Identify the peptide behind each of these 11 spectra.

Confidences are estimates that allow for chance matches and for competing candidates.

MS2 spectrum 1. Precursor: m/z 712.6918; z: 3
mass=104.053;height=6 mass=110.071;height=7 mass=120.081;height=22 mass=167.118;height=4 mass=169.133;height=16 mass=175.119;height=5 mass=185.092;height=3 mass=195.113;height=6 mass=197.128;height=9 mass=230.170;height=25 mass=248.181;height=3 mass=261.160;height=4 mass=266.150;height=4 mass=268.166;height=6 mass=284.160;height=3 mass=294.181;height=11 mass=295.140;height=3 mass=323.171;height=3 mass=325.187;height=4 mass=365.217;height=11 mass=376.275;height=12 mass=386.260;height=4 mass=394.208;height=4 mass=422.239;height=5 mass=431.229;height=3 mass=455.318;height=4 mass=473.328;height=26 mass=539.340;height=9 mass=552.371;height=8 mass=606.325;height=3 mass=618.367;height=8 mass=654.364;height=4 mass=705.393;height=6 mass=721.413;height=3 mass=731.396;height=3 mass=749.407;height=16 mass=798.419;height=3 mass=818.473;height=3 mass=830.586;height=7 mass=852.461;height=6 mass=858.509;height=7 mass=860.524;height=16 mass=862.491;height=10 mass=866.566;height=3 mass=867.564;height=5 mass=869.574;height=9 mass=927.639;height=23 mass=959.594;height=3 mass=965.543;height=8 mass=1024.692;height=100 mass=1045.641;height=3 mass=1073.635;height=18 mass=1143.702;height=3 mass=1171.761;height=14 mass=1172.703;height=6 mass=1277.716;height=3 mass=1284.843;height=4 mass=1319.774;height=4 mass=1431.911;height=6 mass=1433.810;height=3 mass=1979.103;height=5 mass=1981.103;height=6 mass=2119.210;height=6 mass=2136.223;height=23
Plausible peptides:
1. [TMT6plex]-TLSSMIMEDTSGDYK[TMT6plex] (fairly confident, 90%)
Calculated monoisotopic mass: 2135.0532 Da | Bond coverage: 7 of 14 | Residues whose order the peaks leave open: T1-S4, M7-T10, S11-G12
Peaks accounted for: immonium M (104.053), cleaved tag (230.170), y1 (376.275), y2 (539.340), b4 (618.367), y3 (654.364), a5 (721.413), b5-H2O (731.396), b5 (749.407), y5 (798.419), b6 (862.491)

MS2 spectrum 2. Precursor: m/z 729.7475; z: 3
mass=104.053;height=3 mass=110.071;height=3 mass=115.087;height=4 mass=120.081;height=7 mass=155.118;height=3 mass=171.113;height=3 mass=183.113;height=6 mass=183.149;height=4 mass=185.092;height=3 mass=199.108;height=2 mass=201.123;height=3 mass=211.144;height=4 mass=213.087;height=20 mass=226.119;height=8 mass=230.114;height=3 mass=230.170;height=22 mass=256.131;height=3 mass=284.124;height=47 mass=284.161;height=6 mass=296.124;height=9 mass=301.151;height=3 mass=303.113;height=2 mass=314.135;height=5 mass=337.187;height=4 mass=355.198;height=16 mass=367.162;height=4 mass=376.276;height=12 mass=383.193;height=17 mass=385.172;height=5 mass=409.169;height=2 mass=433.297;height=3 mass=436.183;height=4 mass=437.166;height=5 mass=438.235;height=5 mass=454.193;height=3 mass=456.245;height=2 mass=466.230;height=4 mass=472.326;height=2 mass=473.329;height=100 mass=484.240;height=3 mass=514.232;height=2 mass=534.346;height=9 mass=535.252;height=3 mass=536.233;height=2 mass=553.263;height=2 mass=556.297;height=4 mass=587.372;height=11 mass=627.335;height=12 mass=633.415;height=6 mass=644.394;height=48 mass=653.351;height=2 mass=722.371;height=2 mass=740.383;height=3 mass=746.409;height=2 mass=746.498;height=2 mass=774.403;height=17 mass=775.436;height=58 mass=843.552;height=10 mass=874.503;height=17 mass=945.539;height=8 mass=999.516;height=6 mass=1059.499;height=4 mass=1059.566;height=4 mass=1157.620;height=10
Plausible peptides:
1. [TMT6plex]-YYAFPQMITPLVTK[TMT6plex]G (fairly confident, 90%)
Calculated monoisotopic mass: 2186.2215 Da | Bond coverage: 9 of 14 | Residues whose order the peaks leave open: Y1-Y2, P5-Q6, M7-T9, K14-G15
Peaks accounted for: immonium M (104.053), immonium F (120.081), cleaved tag (230.170), y2 (433.297), y3 (534.346), b2 (556.297), b3 (627.335), y4 (633.415), a4 (746.409), y5 (746.498), b4 (774.403), y6 (843.552), b6 (999.516)

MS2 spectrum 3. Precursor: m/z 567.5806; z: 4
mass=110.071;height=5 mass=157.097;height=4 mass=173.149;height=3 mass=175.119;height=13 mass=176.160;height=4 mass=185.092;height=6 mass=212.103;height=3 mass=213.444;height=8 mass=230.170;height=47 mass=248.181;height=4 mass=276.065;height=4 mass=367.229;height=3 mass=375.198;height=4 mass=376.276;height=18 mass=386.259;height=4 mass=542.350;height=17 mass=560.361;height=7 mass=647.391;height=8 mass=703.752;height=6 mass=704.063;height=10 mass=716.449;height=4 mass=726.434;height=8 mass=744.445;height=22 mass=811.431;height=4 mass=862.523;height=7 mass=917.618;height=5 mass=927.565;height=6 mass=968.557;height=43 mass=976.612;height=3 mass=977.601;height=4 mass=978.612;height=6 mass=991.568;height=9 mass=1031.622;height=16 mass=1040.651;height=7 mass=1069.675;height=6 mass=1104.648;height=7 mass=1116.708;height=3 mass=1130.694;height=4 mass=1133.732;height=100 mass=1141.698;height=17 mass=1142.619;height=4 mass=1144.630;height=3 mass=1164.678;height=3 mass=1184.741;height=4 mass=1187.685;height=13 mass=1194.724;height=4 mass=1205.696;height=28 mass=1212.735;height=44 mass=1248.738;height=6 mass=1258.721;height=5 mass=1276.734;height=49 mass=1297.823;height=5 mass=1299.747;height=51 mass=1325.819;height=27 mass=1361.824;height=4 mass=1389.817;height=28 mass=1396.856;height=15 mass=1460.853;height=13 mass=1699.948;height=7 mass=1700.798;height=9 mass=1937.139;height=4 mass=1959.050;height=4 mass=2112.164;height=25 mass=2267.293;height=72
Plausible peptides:
1. [TMT6plex]-HEK[TMT6plex]DPVLEK[TMT6plex]EAER (fairly confident, 90%)
Calculated monoisotopic mass: 2266.2890 Da | Bond coverage: 5 of 12 | Residues whose order the peaks leave open: E2-D4, P5-V6, L7-E10, A11-E12
Peaks accounted for: immonium H (110.071), y1 (175.119), cleaved tag (230.170), b1 (367.229), y3 (375.198), b4 (968.557), b6 (1164.678), y9 (1299.747), precursor (2267.293)

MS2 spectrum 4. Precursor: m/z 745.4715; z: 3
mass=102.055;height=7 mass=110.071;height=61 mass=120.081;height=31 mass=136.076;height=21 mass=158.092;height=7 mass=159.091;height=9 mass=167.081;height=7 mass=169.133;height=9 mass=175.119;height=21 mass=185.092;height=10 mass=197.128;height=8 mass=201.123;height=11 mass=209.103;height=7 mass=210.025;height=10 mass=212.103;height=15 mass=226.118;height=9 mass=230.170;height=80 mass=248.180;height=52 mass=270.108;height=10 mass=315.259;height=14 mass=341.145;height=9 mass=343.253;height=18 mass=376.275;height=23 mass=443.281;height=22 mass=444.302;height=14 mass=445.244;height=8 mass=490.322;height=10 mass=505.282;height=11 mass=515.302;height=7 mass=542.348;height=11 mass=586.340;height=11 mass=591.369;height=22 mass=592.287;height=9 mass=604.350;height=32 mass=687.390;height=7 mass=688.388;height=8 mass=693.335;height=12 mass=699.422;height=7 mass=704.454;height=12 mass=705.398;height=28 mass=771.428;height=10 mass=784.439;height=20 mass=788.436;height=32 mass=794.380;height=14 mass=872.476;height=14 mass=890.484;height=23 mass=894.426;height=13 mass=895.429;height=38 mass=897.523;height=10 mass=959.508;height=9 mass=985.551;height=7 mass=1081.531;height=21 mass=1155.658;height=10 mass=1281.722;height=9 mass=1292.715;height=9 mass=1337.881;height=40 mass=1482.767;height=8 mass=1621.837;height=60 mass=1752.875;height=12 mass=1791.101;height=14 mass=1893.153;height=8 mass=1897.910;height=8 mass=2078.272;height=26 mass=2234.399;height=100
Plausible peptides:
1. [TMT6plex]-ITPENLPQILLQLK[TMT6plex]R (fairly confident, 90%)
Calculated monoisotopic mass: 2233.3928 Da | Bond coverage: 5 of 14 | Residues whose order the peaks leave open: P3-N5, P7-K14
Peaks accounted for: immonium E (102.055), y1-NH3 (158.092), y1 (175.119), cleaved tag (230.170), a1 (315.259), b1 (343.253), b2 (444.302), b5 (784.439), b6 (897.523), y9 (1337.881), y13 (1791.101), precursor (2234.399)

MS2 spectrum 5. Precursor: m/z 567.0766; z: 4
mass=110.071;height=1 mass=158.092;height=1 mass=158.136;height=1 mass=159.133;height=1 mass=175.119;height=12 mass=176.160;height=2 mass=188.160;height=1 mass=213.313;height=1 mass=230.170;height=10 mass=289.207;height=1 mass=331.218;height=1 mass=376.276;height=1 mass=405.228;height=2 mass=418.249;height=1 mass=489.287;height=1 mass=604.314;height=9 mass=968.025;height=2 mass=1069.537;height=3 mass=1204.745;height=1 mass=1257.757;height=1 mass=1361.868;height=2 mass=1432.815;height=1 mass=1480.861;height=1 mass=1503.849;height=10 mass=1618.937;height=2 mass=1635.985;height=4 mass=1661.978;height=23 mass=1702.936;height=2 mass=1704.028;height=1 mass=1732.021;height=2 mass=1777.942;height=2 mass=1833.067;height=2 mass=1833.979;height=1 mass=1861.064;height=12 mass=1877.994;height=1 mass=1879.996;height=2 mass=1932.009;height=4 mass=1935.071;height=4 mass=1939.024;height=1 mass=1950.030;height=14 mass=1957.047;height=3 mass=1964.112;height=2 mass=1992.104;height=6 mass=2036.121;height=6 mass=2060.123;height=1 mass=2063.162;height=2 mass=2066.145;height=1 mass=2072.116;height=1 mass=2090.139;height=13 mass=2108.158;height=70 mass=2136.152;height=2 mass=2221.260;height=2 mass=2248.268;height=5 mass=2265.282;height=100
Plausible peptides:
1. [TMT6plex]-TSADGNEK[TMT6plex]K[TMT6plex]IEMVR (confident, 99%)
Calculated monoisotopic mass: 2264.2767 Da | Bond coverage: 10 of 13 | Residues whose order the peaks leave open: G5-E7
Peaks accounted for: y1-NH3 (158.092), y1 (175.119), cleaved tag (230.170), b1 (331.218), y3 (405.228), b2 (418.249), b3 (489.287), b4 (604.314), y7 (1361.868), b9 (1618.937), y10 (1661.978), a10 (1704.028), b10 (1732.021), a11 (1833.067), b11 (1861.064), y13 (1935.071), a12 (1964.112), b12 (1992.104), precursor (2265.282)

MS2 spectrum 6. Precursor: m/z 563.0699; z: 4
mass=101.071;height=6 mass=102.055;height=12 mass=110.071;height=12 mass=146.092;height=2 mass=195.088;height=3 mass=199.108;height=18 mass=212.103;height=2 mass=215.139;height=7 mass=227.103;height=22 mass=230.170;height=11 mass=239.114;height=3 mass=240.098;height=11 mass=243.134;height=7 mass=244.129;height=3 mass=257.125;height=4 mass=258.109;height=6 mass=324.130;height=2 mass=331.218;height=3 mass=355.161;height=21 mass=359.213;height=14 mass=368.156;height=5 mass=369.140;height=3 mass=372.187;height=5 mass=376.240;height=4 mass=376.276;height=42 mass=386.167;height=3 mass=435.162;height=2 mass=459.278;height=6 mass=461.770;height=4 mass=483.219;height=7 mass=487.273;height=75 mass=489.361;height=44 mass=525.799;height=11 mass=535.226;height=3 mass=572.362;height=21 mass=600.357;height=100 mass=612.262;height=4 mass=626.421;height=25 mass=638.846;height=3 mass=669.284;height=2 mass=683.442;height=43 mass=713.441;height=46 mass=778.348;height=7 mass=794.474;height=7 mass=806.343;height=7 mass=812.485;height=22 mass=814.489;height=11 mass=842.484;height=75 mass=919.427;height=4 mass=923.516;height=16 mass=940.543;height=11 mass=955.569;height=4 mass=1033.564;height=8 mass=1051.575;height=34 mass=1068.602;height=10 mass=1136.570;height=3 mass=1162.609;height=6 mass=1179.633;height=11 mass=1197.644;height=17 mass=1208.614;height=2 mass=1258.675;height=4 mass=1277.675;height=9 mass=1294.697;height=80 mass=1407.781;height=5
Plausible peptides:
1. [TMT6plex]-EQLLELPEQQEGHLK[TMT6plex] (confident, 99%)
Calculated monoisotopic mass: 2248.2469 Da | Bond coverage: 14 of 14 | Residues whose order the peaks leave open: none
Peaks accounted for: immonium Q (101.071), immonium E (102.055), immonium H (110.071), int GH (195.088), int PE-CO (199.108), int LE-CO (215.139), int PE (227.103), cleaved tag (230.170), int EQ-H2O (240.098), int LE (243.134), int QQ (257.125), int EQ (258.109), int EGH (324.130), a1 (331.218), int PEQ (355.161), b1 (359.213), int EQQ-H2O (368.156), y1 (376.276), int EQQ (386.167), a2 (459.278), y6-H2O^2 (461.770), int PEQQ (483.219), b2 (487.273), y2 (489.361), y7-H2O^2 (525.799), a3 (572.362), b3 (600.357), int PEQQE (612.262), y3 (626.421), y9-H2O^2 (638.846), int PEQQEG (669.284), y4 (683.442), b4 (713.441), y5-H2O (794.474), y5 (812.485), a5 (814.489), b5 (842.484), y6-NH3 (923.516), y6 (940.543), b6 (955.569), y7-NH3 (1051.575), y7 (1068.602), y8-H2O (1179.633), y8 (1197.644), y9-NH3 (1277.675), y9 (1294.697), y10 (1407.781)

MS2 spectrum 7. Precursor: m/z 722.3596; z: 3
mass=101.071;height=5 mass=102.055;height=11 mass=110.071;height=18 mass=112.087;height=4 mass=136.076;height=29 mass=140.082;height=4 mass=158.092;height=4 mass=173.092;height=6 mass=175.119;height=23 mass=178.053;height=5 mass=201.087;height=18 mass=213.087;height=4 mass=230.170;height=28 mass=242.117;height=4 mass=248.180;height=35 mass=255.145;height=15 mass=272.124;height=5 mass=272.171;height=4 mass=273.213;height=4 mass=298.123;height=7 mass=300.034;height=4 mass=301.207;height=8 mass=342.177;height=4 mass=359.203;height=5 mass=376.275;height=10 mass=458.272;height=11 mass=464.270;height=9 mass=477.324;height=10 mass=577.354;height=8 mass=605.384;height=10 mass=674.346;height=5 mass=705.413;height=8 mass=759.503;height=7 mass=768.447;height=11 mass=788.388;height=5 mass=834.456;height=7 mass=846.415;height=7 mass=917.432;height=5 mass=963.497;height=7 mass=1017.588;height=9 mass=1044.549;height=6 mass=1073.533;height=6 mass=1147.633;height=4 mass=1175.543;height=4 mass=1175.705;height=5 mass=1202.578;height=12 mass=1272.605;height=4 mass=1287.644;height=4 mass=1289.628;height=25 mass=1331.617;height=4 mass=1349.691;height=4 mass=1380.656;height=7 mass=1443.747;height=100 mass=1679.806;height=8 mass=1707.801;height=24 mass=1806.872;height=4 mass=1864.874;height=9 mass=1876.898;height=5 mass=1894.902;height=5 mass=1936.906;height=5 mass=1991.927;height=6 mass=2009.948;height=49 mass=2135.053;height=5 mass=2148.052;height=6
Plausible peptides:
1. [TMT6plex]-AYLQEEERENSEVSPR (confident, 99%)
Calculated monoisotopic mass: 2164.0599 Da | Bond coverage: 14 of 15 | Residues whose order the peaks leave open: S11-E12
Peaks accounted for: immonium Q (101.071), immonium E (102.055), immonium R-NH3 (112.087), immonium Y (136.076), y1-NH3 (158.092), y1 (175.119), cleaved tag (230.170), y2-NH3 (255.145), y2 (272.171), a1 (273.213), b1 (301.207), y3-NH3 (342.177), y3 (359.203), y4 (458.272), b2 (464.270), b3 (577.354), y6 (674.346), b4 (705.413), y7 (788.388), b5 (834.456), y8 (917.432), b6 (963.497), y9 (1073.533), y10 (1202.578), y11 (1331.617), a12 (1679.806), b12 (1707.801), b13 (1806.872), y15 (1864.874)

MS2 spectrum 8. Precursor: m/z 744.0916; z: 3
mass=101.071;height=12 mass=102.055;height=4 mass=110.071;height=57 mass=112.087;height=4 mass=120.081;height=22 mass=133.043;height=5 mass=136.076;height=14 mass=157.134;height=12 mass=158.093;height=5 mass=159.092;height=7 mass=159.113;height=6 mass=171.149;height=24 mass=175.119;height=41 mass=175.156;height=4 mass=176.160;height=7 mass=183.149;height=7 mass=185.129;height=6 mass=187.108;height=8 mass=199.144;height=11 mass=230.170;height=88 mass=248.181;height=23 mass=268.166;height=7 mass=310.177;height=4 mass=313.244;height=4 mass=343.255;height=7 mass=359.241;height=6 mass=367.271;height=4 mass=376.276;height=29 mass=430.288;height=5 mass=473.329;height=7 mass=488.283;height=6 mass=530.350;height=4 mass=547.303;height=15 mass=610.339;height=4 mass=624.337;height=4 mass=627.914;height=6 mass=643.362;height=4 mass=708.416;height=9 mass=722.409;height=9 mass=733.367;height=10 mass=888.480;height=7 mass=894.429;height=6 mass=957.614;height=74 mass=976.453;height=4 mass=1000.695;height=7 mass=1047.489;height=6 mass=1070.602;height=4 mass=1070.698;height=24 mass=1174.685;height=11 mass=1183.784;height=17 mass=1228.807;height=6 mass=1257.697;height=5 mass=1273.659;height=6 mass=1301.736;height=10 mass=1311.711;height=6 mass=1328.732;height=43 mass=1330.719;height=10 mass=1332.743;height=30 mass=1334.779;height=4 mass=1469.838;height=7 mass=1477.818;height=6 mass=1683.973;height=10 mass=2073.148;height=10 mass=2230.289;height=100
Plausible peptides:
1. [TMT6plex]-GK[TMT6plex]VVDLLAQDADIVC[Carbamidomethyl]R (fairly confident, 90%)
Calculated monoisotopic mass: 2229.2557 Da | Bond coverage: 7 of 15 | Residues whose order the peaks leave open: G1-D5, Q9-D10, A11-D12, I13-C15
Peaks accounted for: immonium Q (101.071), immonium R-NH3 (112.087), immonium C(cam) (133.043), y1-NH3 (158.093), y1 (175.119), cleaved tag (230.170), y4 (547.303), b8^2 (627.914), y6 (733.367), b5 (957.614), y8 (976.453), y9 (1047.489), b6 (1070.698), b7 (1183.784), y11 (1273.659), b12 (1683.973)

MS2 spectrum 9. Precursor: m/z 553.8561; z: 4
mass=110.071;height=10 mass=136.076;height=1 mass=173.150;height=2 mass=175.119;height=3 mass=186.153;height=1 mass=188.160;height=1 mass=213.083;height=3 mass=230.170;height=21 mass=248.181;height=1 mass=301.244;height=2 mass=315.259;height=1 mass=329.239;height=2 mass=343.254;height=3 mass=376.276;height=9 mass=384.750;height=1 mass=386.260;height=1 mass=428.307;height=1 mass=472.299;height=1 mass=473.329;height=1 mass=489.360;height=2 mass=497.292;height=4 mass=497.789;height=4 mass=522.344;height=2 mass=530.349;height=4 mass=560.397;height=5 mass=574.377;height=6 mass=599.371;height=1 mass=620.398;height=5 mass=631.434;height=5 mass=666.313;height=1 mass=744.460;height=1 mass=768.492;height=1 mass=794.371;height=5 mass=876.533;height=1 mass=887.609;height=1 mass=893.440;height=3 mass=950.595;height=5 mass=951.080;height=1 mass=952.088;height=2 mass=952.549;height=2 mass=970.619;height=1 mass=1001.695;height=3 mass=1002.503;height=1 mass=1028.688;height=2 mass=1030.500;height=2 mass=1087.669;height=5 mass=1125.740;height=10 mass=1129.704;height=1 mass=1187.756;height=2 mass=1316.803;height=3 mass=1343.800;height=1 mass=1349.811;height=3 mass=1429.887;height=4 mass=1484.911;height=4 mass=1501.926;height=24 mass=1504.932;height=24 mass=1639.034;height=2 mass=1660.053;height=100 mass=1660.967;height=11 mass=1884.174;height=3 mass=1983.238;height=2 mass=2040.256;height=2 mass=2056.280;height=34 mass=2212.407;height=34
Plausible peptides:
1. [TMT6plex]-VVGNMK[TMT6plex]PPK[TMT6plex]PTK[TMT6plex] (fairly confident, 90%)
Calculated monoisotopic mass: 2211.3949 Da | Bond coverage: 7 of 11 | Residues whose order the peaks leave open: G3-N4, M5-K6, P8-K9, P10-T11
Peaks accounted for: cleaved tag (230.170), a1 (301.244), b1 (329.239), y1 (376.276), b2 (428.307), y3 (574.377), b4 (599.371), y5 (1028.688), b6 (1087.669), y6 (1125.740), b9 (1639.034), y11 (1884.174), precursor (2212.407)

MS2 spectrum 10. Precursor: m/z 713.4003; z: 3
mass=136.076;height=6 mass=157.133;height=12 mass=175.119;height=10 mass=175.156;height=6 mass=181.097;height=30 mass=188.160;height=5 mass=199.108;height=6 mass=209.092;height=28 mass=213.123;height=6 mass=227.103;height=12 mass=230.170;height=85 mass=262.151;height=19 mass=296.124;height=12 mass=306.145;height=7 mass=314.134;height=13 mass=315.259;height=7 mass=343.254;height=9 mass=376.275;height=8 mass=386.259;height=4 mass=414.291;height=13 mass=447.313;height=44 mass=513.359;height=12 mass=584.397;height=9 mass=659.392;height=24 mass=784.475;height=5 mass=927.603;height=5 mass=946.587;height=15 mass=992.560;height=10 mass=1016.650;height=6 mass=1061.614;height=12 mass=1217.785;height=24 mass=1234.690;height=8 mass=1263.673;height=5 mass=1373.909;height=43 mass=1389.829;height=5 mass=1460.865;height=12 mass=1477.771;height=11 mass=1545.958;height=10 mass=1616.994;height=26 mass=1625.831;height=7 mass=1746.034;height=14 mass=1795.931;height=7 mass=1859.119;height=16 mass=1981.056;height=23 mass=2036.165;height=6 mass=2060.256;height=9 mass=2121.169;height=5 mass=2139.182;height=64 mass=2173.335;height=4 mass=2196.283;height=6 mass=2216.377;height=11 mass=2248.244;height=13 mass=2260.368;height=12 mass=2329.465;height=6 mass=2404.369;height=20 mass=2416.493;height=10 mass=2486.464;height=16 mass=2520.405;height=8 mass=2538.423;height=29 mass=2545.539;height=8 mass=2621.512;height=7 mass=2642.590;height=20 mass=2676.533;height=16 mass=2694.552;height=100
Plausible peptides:
1. [TMT6plex]-IAVAQYSDDVK[TMT6plex]VESR (fairly confident, 90%)
Calculated monoisotopic mass: 2137.1785 Da | Bond coverage: 9 of 14 | Residues whose order the peaks leave open: Q5-Y6, S7-D8, V10-E13
Peaks accounted for: immonium Y (136.076), y1 (175.119), cleaved tag (230.170), y2 (262.151), a1 (315.259), b1 (343.254), b2 (414.291), b3 (513.359), b4 (584.397), y6 (946.587), y7 (1061.614), y9 (1263.673), y12 (1625.831), y14 (1795.931)

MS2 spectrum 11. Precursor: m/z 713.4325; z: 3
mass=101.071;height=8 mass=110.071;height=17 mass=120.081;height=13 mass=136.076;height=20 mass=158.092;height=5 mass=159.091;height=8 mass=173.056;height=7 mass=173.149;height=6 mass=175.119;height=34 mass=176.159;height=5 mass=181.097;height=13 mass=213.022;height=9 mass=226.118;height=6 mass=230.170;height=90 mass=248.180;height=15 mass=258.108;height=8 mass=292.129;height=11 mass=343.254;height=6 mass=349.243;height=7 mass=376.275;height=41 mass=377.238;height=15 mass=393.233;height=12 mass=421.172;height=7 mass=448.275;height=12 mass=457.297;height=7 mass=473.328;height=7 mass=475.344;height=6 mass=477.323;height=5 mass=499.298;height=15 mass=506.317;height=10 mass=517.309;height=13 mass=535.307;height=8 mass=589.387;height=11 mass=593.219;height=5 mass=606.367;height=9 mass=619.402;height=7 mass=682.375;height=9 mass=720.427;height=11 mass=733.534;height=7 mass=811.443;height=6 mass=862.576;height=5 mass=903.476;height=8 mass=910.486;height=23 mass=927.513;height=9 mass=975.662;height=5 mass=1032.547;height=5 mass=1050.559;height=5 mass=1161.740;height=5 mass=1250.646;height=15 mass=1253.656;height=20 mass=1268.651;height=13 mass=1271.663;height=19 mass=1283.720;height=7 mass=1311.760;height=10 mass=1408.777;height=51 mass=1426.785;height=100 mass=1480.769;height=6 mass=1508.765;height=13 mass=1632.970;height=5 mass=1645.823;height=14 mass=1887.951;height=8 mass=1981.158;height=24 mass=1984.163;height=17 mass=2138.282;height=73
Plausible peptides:
1. [TMT6plex]-YLLQETWLEK[TMT6plex]K[TMT6plex] (fairly confident, 90%)
Calculated monoisotopic mass: 2137.2756 Da | Bond coverage: 8 of 10 | Residues whose order the peaks leave open: Q4-T6
Peaks accounted for: immonium Q (101.071), immonium Y (136.076), immonium W (159.091), cleaved tag (230.170), y1 (376.275), b1 (393.233), b2 (506.317), b3 (619.402), y2 (733.534), y3 (862.576), y4 (975.662), y5 (1161.740), y9 (1632.970), precursor (2138.282)

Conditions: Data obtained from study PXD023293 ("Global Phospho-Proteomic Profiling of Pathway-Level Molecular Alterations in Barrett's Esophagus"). In terms of species, the sample is from Homo sapiens. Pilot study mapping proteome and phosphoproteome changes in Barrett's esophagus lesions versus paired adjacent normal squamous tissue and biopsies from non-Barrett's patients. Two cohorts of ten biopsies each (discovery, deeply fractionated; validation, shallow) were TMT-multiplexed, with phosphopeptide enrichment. Enzyme: trypsin. Measurements were performed with Q Exactive HF-X as the instrument. Peaks come from MaxQuant's processed lists, in which most multiply charged fragments are given as 1+.